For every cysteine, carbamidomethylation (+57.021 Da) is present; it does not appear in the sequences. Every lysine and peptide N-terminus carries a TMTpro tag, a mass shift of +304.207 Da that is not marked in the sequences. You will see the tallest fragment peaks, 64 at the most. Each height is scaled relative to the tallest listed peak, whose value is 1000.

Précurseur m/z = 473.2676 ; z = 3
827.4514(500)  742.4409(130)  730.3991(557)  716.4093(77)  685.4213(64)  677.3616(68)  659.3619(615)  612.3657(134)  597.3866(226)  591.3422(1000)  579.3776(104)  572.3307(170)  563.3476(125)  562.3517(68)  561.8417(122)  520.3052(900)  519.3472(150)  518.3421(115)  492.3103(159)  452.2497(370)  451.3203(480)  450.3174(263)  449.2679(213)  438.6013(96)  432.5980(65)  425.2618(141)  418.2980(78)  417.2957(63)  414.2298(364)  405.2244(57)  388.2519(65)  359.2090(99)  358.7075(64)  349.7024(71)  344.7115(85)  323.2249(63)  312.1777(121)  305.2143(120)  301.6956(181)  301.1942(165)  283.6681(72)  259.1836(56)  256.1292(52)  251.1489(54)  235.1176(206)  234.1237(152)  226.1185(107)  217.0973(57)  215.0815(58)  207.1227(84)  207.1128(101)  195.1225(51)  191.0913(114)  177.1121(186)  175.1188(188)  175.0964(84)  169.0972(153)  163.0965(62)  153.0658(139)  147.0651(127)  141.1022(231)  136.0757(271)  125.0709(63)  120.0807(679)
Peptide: SGAAPASFLHR
Estimated probability: 99%
Elemental formula: C57[13C]7H101N17[15N]2O17
Monoisotopic mass: 1416.7798 Da
Backbone bonds with an ion: 9 of 10
Source protein: Inactive hydroxysteroid dehydrogenase-like protein 1 (Hsdl1, Q8BTX9)
Position in protein: 254-264
Specificity: one end was not made by the enzyme
Stretches of unproven order: S1-G2
Explained peaks: 175.12 [y1+], 312.18 [y2+], 425.26 [y3+], 572.33 [y4+], 659.36 [y5+], 730.40 [y6+], 827.45 [y7+], 414.23 [y7++], 449.27 [b2+], 520.31 [b3+], 591.34 [b4+], 405.22 [y7-H2O++], 492.31 [a3+], 563.35 [a4+], 141.10 [int AP-CO], 169.10 [int AP], 251.15 [int LH], 256.13 [int PAS], 120.08 [imm(F)], 305.21 [cleaved tag]

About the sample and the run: Origin (species): Mus musculus. Recorded for this sample: extract: streptavidin-enriched biotinylated proteins; fraction: fraction 9. Proteolytic enzyme: trypsin. Note that fragmentation was by HCD.